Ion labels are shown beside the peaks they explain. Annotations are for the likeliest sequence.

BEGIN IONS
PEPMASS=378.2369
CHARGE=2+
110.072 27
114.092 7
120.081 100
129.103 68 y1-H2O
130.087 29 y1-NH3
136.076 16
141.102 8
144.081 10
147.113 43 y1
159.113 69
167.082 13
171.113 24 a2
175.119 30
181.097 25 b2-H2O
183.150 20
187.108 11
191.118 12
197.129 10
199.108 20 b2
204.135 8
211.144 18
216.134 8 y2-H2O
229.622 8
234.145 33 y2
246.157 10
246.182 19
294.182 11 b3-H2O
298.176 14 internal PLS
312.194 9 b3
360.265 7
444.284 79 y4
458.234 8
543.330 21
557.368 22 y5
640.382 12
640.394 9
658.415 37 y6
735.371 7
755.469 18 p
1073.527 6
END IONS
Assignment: PTLPLSK [99%]
Modifications: none
Error: +0.5 ppm
Explained intensity: 48%
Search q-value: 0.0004
Protein: Dipeptidyl-peptidase 8-like serine peptidase (Tb10.6k15.3800, Q38AR6)
Observed mass: 754.459 Da

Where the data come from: Organism of origin: Trypanosoma brucei. The sample: material: cells; time: bloodstream form. Peptides were generated by digestion with trypsin. Instrument for these spectra: Q Exactive. Peaks come from MaxQuant's processed lists, in which most multiply charged fragments are given as 1+.